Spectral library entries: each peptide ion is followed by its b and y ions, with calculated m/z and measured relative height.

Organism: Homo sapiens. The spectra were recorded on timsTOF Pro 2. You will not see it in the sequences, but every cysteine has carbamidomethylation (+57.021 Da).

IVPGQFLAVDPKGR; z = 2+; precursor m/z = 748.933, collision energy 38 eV
<peaks>
457.2881=100.00 "y4"
572.3151=41.92 "y5"
642.3610=22.79 "b6"
671.3835=25.00 "y6"
742.4206=38.96 "y7"
855.5047=27.93 "y8"
1002.5731=15.44 "y9"
1130.6317=25.73 "y10"
1284.7059=8.83 "y12"
1322.7467=9.56 "b13"
</peaks>

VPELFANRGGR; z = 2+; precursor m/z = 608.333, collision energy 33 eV
<peaks>
289.1619=35.60 "y3"
326.1711=47.46 "b3"
439.2551=50.83 "b4"
559.3059=100.00 "y5"
586.3235=71.19 "b5"
630.3430=84.77 "y6"
771.4036=64.40 "b7"
777.4114=83.06 "y7"
890.4955=18.64 "y8"
1019.5381=81.35 "y9"
1041.5476=18.64 "b10"
</peaks>

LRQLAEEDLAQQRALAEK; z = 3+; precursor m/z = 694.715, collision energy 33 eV
<peaks>
276.1554=25.61 "y2"
347.1925=39.21 "y3"
472.2696=42.41 "y8++"
478.2458=71.19 "b8++"
507.7882=48.00 "y9++"
511.3351=19.20 "b4"
531.3137=44.80 "y5"
534.7878=57.62 "b9++"
564.3302=38.40 "y10++"
570.3064=12.00 "b10++"
582.3722=21.59 "b5"
621.8437=100.00 "y11++"
687.4148=51.22 "y6"
711.4148=8.00 "b6"
750.8863=19.20 "y13++"
776.4155=26.39 "b13++"
786.4048=42.41 "y14++"
811.9341=41.60 "b14++"
815.4734=27.20 "y7"
840.4574=18.40 "b7"
868.4761=35.21 "b15++"
903.9947=38.40 "b16++"
906.9761=9.60 "y16++"
943.5320=9.60 "y8"
955.4843=52.78 "b8"
968.5160=65.58 "b17++"
1014.5691=19.20 "y9"
1068.5684=50.39 "b9"
1139.6055=28.00 "b10"
1371.7227=9.60 "y12"
</peaks>

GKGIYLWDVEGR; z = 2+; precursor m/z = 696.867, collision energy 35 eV
<peaks>
186.1237=6.36 "b2"
243.1452=6.36 "b3"
356.2292=46.24 "b4"
361.1830=50.29 "y3"
460.2514=34.11 "y4"
519.2925=31.79 "b5"
575.2784=28.91 "y5"
632.3766=24.28 "b6"
761.3577=54.93 "y6"
874.4418=25.44 "y7"
933.4829=6.36 "b8"
1032.5513=6.93 "b9"
1037.5051=100.00 "y8"
1150.5891=26.59 "y9"
1207.6106=36.43 "y10"
</peaks>

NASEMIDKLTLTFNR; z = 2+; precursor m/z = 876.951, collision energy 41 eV
<peaks>
289.1619=20.86 "y2"
402.1619=34.52 "b4"
436.2303=17.26 "y3"
533.2025=98.58 "b5"
537.2780=51.81 "y4"
646.2865=71.24 "b6"
650.3621=41.72 "y5"
751.4097=58.25 "y6"
761.3134=7.20 "b7"
864.4938=52.54 "y7"
889.4084=7.92 "b8"
992.5887=26.61 "y8"
1002.4924=17.26 "b9"
1107.6157=46.04 "y9"
1216.6241=33.81 "b11"
1220.6997=100.00 "y10"
1317.6719=27.34 "b12"
1351.7402=15.11 "y11"
1480.7828=15.11 "y12"
1567.8148=8.63 "y13"
</peaks>

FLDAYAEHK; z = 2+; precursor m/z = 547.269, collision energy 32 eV
<peaks>
261.1598=44.34 "b2"
284.1717=30.93 "y2"
376.1867=58.74 "b3"
413.2143=30.93 "y3"
484.2514=37.11 "y4"
647.3148=83.50 "y5"
718.3519=71.14 "y6"
833.3788=100.00 "y7"
946.4629=20.62 "y8"
</peaks>

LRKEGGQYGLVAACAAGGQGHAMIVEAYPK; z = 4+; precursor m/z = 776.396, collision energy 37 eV
<peaks>
244.1656=65.23 "y2"
270.1924=73.93 "b2"
321.1901=15.94 "b6++"
385.2194=79.69 "b7++"
398.2874=66.65 "b3"
407.2289=60.89 "y3"
495.2618=36.23 "b9++"
551.8038=81.15 "b10++"
601.3380=69.58 "b11++"
636.8566=62.30 "b12++"
641.3729=40.58 "b6"
672.3751=57.96 "b13++"
706.3770=55.08 "y6"
729.3639=71.00 "y14++"
769.4315=100.00 "b7"
800.4011=21.74 "y16++"
915.9349=36.23 "y18++"
951.4535=14.49 "y19++"
989.5163=14.49 "b9"
1000.9877=71.00 "y20++"
1057.5297=30.44 "y21++"
1102.6003=17.40 "b10"
1272.7059=30.44 "b12"
</peaks>